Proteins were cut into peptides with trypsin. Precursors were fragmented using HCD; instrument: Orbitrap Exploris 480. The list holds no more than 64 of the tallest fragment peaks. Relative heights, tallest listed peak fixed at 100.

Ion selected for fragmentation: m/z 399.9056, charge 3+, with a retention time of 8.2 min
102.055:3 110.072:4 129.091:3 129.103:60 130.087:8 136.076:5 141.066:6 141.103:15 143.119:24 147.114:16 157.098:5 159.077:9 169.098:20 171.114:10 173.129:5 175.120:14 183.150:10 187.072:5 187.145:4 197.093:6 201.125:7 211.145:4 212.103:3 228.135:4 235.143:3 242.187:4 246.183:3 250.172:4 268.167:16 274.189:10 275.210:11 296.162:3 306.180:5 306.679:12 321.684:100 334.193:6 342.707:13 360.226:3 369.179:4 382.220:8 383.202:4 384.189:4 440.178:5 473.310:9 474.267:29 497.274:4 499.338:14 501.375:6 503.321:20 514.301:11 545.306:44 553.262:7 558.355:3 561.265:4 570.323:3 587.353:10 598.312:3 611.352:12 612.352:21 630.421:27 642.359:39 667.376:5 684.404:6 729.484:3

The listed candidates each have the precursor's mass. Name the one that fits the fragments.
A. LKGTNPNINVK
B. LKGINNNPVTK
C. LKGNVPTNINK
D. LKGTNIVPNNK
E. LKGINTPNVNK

A; LKGTNPNINVK.

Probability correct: 99%
Explained peaks:
ion	m/z
y1-H2O	129.10
y1-NH3	130.09
b3-H2O(2+)	141.10
y1	147.11
b2	242.19
y2	246.18
b6(2+)	306.18
y6-NH3(2+)	334.19
y6(2+)	342.71
y3	360.23
y4	473.31
b5-NH3	497.27
b5	514.30
y5-NH3	570.32
y5	587.35
b6	611.35
y6-NH3	667.38
y6	684.40